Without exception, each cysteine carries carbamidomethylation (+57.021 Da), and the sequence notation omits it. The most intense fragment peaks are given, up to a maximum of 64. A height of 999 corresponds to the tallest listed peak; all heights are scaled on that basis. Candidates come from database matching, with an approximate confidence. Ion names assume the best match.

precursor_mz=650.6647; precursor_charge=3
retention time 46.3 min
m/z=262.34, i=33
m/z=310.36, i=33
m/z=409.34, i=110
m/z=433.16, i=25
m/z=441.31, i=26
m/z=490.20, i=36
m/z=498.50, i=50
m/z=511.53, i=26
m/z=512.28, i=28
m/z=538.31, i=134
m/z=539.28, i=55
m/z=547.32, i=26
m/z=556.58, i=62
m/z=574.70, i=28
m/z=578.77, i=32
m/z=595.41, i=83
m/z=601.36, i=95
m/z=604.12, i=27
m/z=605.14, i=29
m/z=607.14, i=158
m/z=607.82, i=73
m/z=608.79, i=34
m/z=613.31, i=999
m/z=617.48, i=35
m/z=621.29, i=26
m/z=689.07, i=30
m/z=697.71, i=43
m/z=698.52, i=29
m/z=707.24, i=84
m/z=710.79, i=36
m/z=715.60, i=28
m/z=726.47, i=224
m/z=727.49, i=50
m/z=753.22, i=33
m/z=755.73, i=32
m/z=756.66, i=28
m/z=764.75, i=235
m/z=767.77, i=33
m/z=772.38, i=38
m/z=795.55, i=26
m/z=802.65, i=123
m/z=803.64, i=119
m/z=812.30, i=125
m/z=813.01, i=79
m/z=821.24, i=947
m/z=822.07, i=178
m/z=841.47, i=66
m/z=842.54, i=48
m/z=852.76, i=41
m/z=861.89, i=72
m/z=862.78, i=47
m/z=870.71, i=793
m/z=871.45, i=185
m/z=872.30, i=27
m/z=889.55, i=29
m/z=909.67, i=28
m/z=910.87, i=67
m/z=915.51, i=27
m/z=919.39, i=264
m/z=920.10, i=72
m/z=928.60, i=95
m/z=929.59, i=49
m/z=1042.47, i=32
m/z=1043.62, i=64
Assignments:
262.34	y2
310.36	b3
409.34	y3
538.31	y4
539.28	y4 13C
613.31	y16(3+) or b11(2+)
707.24	b13(2+) or y12(2+)
726.47	y6
727.49	y6 13C
764.75	y13(2+)
795.55	b7
821.24	y14(2+)
841.47	y7
870.71	y15(2+)
919.39	y16(2+)
928.60	y8
929.59	y8 13C
1042.47	y9
Putative peptide: LPVLDKEINSDSTEFSR
How sure: confident, 99%
Formula: C84H136N22O31; Calculated monoisotopic mass: 1948.9742 Da; Precursor error: -1.0 ppm; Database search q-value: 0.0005; Order not fixed by the main ion series: D5-E7, S12-T13, S16-R17

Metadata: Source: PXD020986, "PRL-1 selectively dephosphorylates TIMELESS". Biological source: Drosophila melanogaster. tagged TIM or PER with kinases, plus PRL-1 or PRL-1 dsRNA. S2 cells transfected with kinases, tagged TIM/PER and PRL-1 or PRL-1 dsRNA; copper induction, MG132 and cycloheximide; immunoprecipitation, SDS-PAGE band excision, in-gel digestion; LTQ Orbitrap Elite phosphosite identification (Proteome Discoverer msf results). Sample conditions: strain: S2; material: cells, immunoprecipitated gel band. The proteins were cleaved with trypsin. The spectra come from LTQ Orbitrap Elite, and fragmentation was by CID. Expect fragment mass errors of up to 0.5 m/z.